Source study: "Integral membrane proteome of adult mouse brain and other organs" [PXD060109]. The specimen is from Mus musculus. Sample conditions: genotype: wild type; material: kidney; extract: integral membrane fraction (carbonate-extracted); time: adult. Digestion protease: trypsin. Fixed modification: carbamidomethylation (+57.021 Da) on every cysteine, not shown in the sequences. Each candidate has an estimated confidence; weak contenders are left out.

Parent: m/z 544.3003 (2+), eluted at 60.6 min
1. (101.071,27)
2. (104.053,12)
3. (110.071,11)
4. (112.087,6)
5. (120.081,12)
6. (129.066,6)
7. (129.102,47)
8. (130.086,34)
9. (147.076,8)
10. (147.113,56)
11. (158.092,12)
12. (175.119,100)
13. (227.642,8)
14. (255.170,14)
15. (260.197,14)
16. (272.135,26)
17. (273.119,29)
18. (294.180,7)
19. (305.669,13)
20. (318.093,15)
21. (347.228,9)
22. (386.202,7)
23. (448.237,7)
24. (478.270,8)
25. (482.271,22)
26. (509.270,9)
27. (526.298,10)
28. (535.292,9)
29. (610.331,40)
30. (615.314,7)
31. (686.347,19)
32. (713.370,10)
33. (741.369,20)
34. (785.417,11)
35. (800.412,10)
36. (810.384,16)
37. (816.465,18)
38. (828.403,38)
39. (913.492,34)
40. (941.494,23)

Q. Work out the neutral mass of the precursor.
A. Take the m/z, subtract 1.00728, multiply what remains by 2, and you get 1086.586 Da.

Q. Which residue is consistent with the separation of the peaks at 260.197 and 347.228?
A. Observed difference: 87.031. Matching residue: serine (S). Residue mass: 87.032.

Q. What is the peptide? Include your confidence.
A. {"RDPIQMSLK": 0.99}

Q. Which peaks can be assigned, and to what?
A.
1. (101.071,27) [imm(Q)]
2. (104.053,12) [imm(M)]
3. (110.071,11) [unassigned]
4. (112.087,6) [imm(R-NH3)]
5. (120.081,12) [unassigned]
6. (129.066,6) [unassigned]
7. (129.102,47) [y1-H2O+]
8. (130.086,34) [y1-NH3+]
9. (147.076,8) [unassigned]
10. (147.113,56) [y1+]
11. (158.092,12) [unassigned]
12. (175.119,100) [unassigned]
13. (227.642,8) [unassigned]
14. (255.170,14) [unassigned]
15. (260.197,14) [y2+]
16. (272.135,26) [b2+]
17. (273.119,29) [unassigned]
18. (294.180,7) [unassigned]
19. (305.669,13) [b5++]
20. (318.093,15) [unassigned]
21. (347.228,9) [y3+]
22. (386.202,7) [unassigned]
23. (448.237,7) [unassigned]
24. (478.270,8) [y4+]
25. (482.271,22) [b4+]
26. (509.270,9) [unassigned]
27. (526.298,10) [unassigned]
28. (535.292,9) [parent-H2O++]
29. (610.331,40) [b5+]
30. (615.314,7) [unassigned]
31. (686.347,19) [unassigned]
32. (713.370,10) [unassigned]
33. (741.369,20) [b6+]
34. (785.417,11) [unassigned]
35. (800.412,10) [a7+]
36. (810.384,16) [unassigned]
37. (816.465,18) [y7+]
38. (828.403,38) [b7+]
39. (913.492,34) [a8+]
40. (941.494,23) [b8+]

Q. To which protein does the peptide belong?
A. Amino acid transporter heavy chain SLC3A1 (Slc3a1, Q91WV7), residues 8 to 16.